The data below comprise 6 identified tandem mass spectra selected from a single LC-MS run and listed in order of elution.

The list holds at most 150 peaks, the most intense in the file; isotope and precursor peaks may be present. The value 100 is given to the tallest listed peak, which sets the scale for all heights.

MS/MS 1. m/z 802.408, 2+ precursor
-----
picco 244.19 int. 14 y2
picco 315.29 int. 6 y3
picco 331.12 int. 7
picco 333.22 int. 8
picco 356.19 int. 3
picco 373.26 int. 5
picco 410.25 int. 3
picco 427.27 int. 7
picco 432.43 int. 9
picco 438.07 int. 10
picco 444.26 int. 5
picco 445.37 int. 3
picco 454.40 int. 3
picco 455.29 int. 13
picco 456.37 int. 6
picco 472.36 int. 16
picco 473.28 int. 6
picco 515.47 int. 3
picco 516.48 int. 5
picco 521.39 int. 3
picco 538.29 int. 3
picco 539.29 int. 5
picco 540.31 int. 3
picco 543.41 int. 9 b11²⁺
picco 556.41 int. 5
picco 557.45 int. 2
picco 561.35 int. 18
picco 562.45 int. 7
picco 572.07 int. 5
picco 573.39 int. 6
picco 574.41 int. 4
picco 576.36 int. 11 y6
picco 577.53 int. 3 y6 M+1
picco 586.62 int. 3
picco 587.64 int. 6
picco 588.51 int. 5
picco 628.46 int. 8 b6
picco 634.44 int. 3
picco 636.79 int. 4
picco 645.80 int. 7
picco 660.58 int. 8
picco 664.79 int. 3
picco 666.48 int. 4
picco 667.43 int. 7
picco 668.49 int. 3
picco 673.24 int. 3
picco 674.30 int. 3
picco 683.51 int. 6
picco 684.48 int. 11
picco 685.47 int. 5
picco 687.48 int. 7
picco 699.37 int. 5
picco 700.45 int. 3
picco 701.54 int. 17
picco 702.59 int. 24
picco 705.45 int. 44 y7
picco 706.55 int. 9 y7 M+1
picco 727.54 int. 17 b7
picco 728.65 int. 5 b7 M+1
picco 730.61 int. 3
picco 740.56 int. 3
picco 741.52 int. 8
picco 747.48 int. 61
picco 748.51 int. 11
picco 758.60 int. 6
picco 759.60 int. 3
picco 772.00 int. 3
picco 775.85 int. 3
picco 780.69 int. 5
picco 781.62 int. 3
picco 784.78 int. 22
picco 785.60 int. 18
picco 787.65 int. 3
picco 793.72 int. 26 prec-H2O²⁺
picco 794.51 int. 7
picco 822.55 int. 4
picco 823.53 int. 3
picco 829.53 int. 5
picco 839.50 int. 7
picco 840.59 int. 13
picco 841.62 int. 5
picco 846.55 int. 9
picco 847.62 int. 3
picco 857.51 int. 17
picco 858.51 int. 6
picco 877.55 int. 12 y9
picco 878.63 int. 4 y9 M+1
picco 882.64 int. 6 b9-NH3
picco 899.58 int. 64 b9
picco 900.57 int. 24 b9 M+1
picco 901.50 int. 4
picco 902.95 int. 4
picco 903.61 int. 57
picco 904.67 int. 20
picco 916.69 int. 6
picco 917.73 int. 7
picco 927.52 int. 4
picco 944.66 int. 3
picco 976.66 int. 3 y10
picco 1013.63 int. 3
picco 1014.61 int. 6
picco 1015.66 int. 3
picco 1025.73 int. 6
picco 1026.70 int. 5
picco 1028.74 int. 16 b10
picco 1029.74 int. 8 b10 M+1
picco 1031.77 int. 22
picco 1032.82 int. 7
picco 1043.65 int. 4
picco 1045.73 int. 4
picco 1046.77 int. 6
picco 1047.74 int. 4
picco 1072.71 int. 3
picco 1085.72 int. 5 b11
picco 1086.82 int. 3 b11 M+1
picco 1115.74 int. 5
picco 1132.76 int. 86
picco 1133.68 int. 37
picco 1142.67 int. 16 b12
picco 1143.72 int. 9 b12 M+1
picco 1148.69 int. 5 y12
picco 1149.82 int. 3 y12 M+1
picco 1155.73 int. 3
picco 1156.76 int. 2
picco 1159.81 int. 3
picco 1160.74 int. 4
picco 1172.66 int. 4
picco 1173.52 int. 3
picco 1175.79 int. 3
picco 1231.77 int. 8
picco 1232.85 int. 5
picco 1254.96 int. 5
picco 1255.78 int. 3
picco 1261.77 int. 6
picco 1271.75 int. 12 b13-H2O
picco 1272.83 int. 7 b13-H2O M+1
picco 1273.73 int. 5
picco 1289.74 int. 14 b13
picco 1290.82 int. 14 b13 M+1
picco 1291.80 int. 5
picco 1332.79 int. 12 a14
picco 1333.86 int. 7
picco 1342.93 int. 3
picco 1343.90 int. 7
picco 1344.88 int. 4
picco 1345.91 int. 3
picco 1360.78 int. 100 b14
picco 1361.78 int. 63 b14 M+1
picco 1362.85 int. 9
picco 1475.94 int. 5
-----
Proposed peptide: RGLETAVGDEGGFAPK (prob. 99%)

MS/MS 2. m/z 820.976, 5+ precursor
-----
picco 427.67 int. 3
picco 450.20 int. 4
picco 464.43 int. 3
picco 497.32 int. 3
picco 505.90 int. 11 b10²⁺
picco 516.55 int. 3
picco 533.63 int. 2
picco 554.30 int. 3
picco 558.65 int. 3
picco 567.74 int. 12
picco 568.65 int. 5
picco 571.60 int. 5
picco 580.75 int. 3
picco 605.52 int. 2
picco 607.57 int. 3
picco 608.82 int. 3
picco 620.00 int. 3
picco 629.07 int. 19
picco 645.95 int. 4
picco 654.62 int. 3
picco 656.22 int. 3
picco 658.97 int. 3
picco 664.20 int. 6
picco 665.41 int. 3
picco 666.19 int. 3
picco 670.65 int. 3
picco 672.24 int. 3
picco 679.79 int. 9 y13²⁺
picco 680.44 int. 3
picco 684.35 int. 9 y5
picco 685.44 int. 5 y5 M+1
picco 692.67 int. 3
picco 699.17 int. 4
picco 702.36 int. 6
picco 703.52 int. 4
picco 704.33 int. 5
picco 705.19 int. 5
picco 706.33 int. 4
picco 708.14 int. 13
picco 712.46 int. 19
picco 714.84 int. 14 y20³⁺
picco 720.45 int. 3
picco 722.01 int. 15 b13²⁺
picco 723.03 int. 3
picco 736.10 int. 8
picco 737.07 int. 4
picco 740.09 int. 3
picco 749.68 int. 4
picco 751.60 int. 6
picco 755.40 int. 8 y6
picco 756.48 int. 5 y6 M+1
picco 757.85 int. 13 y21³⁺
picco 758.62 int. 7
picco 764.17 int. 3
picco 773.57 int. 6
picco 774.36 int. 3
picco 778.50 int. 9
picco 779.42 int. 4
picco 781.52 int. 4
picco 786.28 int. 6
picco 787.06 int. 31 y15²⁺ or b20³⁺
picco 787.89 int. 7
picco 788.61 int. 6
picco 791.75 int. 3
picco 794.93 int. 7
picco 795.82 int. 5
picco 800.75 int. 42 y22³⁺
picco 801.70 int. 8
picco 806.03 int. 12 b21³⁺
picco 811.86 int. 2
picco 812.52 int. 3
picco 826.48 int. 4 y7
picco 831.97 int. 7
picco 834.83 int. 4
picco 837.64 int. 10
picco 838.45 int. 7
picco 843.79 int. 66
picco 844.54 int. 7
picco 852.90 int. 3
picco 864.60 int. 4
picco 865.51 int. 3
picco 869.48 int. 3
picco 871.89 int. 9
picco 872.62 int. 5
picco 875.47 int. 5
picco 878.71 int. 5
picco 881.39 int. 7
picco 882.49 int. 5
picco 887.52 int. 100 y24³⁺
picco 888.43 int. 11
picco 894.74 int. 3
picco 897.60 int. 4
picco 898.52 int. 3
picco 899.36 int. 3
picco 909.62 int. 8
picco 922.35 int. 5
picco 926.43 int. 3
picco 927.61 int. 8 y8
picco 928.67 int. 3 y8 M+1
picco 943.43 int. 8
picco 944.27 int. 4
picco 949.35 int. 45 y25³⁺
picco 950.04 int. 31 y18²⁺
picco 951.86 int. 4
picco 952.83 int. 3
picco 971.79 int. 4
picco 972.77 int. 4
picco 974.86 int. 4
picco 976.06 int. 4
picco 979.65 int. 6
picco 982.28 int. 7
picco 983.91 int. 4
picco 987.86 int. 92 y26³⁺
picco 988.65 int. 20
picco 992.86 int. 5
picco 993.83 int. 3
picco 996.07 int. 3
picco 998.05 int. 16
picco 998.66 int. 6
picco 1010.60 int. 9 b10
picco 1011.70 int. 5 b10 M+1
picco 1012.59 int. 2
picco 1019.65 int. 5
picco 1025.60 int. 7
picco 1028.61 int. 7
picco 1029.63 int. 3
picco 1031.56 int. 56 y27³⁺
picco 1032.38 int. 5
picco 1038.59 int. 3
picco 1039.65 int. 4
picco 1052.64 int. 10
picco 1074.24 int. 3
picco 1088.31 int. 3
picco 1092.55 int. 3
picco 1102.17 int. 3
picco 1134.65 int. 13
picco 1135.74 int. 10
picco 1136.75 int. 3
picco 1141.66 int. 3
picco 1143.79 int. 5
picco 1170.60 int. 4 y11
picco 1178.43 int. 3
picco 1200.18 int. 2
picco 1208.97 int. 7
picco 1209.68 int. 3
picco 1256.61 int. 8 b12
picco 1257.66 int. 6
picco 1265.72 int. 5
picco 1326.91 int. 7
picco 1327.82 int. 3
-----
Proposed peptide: IGETHEGASQMDWMEQEQDRGITITSAATTAAWEGHR (prob. 99%)

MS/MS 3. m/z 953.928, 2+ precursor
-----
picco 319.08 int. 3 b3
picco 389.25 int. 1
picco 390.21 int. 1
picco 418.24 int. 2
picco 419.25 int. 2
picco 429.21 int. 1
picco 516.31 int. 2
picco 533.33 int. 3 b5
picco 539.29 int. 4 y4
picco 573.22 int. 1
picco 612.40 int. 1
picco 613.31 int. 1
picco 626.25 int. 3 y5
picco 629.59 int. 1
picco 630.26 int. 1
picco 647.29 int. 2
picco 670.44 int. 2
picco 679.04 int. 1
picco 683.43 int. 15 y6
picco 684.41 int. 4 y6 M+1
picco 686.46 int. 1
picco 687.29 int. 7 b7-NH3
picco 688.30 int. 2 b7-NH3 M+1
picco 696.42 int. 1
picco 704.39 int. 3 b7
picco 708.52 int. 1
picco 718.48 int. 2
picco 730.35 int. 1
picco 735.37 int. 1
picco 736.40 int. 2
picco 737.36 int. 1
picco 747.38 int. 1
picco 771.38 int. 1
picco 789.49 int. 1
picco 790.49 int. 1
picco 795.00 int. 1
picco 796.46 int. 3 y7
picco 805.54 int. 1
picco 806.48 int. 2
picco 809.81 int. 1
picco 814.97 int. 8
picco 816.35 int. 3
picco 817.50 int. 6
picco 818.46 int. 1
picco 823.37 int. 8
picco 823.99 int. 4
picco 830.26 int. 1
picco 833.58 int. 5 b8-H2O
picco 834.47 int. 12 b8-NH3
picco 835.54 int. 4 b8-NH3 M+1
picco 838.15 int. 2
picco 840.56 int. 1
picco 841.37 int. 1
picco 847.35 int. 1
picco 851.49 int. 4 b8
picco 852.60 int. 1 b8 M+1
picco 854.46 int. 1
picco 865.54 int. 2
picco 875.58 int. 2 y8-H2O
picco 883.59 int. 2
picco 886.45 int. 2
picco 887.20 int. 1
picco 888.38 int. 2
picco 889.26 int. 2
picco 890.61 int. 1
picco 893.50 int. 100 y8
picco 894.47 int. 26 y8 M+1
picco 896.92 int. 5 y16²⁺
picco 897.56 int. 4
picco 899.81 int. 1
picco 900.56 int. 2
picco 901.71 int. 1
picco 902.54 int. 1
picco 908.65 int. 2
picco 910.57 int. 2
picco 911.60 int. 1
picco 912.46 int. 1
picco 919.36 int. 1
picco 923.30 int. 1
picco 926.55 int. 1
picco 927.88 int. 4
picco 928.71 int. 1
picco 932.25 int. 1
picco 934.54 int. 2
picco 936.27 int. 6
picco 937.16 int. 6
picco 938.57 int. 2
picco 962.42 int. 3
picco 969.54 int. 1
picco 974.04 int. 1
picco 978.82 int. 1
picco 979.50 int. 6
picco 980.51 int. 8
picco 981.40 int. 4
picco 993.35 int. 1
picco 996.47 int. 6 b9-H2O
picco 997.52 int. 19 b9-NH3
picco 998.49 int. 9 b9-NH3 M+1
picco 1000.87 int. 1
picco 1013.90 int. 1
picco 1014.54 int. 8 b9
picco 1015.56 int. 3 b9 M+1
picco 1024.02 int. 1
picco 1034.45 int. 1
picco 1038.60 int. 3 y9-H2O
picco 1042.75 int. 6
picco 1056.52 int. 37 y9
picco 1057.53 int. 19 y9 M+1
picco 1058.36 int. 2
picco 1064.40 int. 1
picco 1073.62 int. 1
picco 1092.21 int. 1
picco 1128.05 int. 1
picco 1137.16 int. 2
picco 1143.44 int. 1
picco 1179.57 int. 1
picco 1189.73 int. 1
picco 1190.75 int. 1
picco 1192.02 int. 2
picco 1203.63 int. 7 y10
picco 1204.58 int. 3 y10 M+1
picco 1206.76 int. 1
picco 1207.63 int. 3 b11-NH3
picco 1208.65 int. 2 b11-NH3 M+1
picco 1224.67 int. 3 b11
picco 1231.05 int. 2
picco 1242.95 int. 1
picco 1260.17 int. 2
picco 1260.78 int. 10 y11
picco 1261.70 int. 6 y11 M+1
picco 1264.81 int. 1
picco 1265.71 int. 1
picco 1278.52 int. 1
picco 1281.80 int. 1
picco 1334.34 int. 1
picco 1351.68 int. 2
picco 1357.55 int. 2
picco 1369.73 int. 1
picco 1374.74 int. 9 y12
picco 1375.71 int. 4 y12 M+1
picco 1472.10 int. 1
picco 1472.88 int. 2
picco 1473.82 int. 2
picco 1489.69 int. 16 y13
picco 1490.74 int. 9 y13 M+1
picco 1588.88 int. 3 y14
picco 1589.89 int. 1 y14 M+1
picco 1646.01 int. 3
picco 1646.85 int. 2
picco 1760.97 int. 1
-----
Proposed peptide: NFGVDNGFYPLGSC[+57.0215]TMK (prob. 99%)

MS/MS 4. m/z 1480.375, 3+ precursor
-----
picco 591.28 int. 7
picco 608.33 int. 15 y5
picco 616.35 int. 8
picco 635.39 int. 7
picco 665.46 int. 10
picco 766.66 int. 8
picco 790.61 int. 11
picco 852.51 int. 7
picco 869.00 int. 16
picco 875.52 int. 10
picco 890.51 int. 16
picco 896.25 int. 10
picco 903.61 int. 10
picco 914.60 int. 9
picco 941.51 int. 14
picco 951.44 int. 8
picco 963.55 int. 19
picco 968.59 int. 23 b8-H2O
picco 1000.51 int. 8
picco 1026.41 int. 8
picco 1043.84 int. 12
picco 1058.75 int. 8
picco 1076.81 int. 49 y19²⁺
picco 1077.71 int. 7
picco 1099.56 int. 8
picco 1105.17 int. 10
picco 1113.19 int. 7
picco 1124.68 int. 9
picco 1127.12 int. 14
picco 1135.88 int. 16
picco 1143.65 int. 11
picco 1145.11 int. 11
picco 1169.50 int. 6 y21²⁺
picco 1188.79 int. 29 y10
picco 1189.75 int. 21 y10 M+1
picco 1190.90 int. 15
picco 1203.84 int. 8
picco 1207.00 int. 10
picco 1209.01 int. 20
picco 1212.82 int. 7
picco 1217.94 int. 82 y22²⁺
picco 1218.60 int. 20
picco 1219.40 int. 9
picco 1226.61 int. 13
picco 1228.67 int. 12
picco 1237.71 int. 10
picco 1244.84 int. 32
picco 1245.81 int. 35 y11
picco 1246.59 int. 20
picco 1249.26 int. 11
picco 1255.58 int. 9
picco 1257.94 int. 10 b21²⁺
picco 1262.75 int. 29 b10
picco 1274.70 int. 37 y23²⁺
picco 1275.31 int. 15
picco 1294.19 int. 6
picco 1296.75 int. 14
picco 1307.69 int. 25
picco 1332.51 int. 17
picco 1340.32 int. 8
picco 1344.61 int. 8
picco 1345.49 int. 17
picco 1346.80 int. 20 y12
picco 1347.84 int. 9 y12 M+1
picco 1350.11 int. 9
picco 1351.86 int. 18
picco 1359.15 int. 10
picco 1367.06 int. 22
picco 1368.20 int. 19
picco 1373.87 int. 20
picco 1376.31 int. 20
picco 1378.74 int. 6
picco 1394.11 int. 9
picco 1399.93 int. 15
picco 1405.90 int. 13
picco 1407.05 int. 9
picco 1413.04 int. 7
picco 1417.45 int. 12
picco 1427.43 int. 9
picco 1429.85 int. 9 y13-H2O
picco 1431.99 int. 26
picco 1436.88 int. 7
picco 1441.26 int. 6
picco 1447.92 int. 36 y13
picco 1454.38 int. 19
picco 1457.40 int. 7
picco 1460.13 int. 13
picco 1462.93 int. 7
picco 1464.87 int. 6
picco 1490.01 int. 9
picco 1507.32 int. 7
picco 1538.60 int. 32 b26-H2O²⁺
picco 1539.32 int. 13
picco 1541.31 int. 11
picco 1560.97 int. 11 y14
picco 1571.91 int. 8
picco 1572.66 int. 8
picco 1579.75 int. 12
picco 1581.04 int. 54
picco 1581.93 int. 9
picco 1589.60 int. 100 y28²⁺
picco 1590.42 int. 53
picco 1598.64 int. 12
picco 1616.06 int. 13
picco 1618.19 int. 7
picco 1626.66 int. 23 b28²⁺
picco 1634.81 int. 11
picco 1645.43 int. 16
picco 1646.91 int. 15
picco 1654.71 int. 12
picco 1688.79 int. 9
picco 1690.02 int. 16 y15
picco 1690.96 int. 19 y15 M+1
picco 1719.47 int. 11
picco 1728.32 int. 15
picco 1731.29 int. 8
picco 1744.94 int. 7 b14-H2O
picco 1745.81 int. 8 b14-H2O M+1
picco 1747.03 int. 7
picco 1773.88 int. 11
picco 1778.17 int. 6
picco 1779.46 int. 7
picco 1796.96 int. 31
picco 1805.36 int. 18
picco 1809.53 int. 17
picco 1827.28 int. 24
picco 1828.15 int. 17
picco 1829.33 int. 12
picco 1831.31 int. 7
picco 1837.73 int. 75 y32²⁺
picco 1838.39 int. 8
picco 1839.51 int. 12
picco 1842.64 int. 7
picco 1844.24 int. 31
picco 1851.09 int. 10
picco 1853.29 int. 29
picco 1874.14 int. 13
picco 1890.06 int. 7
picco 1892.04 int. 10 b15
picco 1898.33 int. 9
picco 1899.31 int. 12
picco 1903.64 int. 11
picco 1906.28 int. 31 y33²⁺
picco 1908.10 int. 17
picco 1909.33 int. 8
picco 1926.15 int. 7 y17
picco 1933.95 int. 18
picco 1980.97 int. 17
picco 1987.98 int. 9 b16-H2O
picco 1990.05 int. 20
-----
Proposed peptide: ELKEEHGYFEPQQFENPANPEVHELTTGPELLQQFEGK (prob. 90%)

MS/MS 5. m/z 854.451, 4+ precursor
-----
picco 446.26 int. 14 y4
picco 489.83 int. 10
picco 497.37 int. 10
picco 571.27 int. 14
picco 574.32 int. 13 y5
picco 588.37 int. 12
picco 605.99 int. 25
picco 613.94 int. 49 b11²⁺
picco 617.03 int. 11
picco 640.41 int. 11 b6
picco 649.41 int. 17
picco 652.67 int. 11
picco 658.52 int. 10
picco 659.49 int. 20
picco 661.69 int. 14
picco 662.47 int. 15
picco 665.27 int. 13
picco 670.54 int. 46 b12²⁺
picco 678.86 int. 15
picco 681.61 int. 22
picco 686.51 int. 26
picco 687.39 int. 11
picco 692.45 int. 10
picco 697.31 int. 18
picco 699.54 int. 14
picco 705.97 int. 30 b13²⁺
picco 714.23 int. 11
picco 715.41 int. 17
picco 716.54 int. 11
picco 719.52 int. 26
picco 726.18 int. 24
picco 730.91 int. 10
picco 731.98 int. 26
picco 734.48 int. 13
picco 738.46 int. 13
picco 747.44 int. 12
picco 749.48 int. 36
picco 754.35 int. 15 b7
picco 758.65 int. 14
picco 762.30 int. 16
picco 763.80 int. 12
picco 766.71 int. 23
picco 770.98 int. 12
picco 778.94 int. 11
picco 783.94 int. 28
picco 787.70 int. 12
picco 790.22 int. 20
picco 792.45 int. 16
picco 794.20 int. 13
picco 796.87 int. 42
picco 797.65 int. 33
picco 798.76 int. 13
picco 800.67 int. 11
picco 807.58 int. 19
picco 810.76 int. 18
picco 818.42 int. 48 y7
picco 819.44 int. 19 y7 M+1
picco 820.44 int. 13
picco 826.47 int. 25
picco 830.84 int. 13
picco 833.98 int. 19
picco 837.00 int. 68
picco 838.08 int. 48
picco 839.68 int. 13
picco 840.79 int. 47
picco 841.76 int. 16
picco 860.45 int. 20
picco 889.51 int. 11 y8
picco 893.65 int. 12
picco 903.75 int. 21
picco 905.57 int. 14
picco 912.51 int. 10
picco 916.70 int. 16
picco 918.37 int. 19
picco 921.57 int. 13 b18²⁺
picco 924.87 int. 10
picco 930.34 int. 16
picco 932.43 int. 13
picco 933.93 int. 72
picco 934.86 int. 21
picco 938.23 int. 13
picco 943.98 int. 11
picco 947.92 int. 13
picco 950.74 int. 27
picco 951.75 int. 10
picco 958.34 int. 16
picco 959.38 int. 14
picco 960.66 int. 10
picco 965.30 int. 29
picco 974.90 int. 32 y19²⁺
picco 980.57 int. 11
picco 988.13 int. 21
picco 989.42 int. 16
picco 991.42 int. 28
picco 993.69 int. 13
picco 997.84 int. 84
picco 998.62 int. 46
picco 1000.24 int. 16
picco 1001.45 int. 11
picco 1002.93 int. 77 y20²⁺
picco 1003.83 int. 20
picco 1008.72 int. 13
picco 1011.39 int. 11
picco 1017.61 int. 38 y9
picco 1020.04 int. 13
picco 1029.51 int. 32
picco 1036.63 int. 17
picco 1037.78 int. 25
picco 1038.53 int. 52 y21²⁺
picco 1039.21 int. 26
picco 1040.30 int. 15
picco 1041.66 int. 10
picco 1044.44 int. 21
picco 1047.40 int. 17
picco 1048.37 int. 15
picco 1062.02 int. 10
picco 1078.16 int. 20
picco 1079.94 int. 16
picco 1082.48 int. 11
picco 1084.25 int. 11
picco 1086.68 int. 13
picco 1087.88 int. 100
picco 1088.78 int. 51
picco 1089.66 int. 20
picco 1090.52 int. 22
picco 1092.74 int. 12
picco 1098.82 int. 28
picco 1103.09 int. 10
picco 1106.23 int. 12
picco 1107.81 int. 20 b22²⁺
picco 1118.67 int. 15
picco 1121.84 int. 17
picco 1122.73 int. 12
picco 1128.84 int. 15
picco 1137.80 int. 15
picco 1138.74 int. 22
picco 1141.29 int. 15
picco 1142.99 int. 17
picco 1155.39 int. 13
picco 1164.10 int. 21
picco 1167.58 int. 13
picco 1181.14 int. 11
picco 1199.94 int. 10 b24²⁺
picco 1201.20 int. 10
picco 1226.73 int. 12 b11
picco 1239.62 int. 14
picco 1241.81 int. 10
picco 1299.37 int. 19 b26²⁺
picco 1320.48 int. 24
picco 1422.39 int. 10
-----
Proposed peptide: LVQEVANKTNEIAGDGTTTATVLAQAMIQEGLK (prob. 90%)

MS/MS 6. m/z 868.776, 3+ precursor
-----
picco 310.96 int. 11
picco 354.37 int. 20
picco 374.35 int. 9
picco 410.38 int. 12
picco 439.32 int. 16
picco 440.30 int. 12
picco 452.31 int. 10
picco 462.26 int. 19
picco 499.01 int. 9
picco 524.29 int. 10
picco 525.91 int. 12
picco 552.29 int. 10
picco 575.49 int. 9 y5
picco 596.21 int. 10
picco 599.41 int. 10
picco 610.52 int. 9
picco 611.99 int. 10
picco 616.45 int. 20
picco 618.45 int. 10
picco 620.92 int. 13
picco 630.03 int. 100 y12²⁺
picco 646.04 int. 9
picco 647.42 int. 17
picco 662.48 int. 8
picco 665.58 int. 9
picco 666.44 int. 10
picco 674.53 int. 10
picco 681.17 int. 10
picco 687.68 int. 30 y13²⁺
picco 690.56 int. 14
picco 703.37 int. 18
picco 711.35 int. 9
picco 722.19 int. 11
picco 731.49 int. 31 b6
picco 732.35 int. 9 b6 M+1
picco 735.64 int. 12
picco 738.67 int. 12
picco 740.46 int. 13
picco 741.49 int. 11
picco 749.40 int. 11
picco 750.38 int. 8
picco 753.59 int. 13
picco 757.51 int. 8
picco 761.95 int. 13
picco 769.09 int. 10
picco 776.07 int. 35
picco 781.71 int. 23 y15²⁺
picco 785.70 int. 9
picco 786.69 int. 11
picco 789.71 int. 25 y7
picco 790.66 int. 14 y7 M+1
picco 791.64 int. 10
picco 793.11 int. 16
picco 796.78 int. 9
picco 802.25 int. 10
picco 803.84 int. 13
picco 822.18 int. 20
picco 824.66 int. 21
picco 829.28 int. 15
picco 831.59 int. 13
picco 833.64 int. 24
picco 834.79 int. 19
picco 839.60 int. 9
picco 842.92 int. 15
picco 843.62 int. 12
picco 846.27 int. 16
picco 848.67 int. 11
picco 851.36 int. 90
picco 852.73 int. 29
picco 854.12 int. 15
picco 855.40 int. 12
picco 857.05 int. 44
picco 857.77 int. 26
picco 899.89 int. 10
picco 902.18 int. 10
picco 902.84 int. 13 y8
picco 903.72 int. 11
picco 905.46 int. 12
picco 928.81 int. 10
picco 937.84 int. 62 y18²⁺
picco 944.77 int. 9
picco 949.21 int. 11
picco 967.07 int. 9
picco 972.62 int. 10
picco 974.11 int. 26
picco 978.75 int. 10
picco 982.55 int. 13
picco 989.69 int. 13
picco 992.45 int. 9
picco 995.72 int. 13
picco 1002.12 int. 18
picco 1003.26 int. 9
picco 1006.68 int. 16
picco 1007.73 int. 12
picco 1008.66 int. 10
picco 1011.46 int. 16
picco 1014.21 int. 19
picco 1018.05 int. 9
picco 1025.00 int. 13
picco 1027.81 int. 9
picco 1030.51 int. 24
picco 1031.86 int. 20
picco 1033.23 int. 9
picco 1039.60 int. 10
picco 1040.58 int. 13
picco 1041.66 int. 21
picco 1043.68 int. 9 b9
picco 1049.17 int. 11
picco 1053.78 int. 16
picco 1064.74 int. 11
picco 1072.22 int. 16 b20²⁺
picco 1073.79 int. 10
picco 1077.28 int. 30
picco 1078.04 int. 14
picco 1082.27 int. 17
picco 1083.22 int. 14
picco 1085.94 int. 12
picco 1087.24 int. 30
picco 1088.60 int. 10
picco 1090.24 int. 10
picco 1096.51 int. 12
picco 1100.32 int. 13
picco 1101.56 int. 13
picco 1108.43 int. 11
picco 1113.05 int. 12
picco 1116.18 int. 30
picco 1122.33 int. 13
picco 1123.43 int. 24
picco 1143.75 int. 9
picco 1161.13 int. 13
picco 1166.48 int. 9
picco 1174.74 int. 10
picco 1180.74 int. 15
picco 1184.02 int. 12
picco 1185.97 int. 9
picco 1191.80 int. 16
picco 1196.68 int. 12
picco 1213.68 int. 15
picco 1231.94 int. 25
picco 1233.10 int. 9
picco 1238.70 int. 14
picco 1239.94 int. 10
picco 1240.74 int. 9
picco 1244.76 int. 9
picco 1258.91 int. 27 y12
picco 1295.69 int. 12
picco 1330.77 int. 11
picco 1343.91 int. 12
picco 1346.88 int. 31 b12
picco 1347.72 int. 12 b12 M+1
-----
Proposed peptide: FLILDEPTNGMDPDGSIDVLTTIK (prob. 90%)

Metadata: The sample material stems from Staphylococcus aureus subsp. aureus str. Newman. The protease used was trypsin. MS2 fragmentation method: CID. MS2 resolution: low (0.5 m/z tolerance).